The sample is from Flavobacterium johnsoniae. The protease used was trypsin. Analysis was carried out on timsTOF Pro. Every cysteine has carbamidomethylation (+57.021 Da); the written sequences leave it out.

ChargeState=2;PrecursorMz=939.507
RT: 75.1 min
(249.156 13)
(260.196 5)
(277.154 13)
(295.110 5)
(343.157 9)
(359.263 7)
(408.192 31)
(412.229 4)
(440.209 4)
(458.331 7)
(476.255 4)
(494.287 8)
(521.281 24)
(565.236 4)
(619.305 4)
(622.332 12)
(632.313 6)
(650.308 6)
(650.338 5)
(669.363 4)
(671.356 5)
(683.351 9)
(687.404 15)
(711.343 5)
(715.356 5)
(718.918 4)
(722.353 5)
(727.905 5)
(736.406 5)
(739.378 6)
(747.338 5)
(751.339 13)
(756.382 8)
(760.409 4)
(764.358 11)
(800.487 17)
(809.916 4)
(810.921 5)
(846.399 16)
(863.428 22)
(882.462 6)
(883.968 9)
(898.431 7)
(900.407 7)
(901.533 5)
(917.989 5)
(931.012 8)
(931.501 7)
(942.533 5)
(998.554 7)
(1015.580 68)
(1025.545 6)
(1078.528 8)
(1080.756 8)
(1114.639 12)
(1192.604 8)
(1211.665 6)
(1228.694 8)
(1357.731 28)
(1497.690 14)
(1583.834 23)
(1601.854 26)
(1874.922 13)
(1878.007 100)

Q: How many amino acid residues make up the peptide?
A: A total of 16 residues.

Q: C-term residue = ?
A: Residue: lysine (K).

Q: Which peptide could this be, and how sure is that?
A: LYMIENVNTLNDVVIK
Probability: 99%

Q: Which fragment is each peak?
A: a2 = 249.156, y2 = 260.196, b2 = 277.154, int. YM = 295.110, y3 = 359.263, b3 = 408.192, y4 = 458.331, b4 = 521.281, b5-H2O = 632.313, y6 = 687.404, b6-NH3 = 747.338, b6 = 764.358, y7 = 800.487, b7-NH3 = 846.399, b7 = 863.428, y8 = 901.533, y9-NH3 = 998.554, y9 = 1015.580, b9 = 1078.528, y10 = 1114.639, y11-NH3 = 1211.665, y11 = 1228.694, y12 = 1357.731, y14-H2O = 1583.834, y14 = 1601.854, prec = 1878.007

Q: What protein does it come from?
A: Outer membrane receptor proteins, mostly Fe transport (SAMN05444388_113112, A0A1M5UEQ7), residues 105 to 120.

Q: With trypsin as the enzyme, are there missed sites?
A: None.

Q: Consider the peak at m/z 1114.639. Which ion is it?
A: m/z 1114.639 is due to y10, that is, the last 10 residues (VNTLNDVVIK), charge 1+.

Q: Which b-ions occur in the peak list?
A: b2, b3, b4, b6, b7 and b9.